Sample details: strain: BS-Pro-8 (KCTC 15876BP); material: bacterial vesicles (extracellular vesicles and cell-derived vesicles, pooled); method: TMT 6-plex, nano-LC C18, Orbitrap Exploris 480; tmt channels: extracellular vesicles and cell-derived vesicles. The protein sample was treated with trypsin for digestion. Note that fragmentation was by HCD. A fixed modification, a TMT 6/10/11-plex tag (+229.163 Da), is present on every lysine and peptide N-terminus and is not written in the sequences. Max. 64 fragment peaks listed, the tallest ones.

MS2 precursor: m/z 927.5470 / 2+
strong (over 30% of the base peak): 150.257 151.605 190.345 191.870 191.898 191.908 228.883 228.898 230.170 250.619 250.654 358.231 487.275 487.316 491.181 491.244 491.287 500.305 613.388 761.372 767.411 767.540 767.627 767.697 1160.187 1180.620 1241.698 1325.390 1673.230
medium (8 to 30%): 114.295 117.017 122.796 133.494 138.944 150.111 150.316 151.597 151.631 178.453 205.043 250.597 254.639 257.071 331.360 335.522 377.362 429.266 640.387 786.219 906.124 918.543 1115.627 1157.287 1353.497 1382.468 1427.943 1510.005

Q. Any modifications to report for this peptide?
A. Nope.

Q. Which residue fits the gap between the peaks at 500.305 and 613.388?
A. It works out to 113.083, which fits leucine or isoleucine (L/I) (residue mass 113.084).

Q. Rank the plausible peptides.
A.
1. QAALPYLEVYTK: 0.99

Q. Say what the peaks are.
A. 230.170 = intact tag | 358.231 = b1+ | 429.266 = b2+ | 500.305 = b3+ | 613.388 = b4+ | 640.387 = y3+ | 918.543 = prec-H2O++ | 1115.627 = b8+ | 1241.698 = y8+

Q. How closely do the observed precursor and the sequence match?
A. The calculated m/z comes out at 927.5425, for an error of +4.9 ppm.

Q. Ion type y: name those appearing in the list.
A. y3 and y8.

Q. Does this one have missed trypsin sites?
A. Count: 0.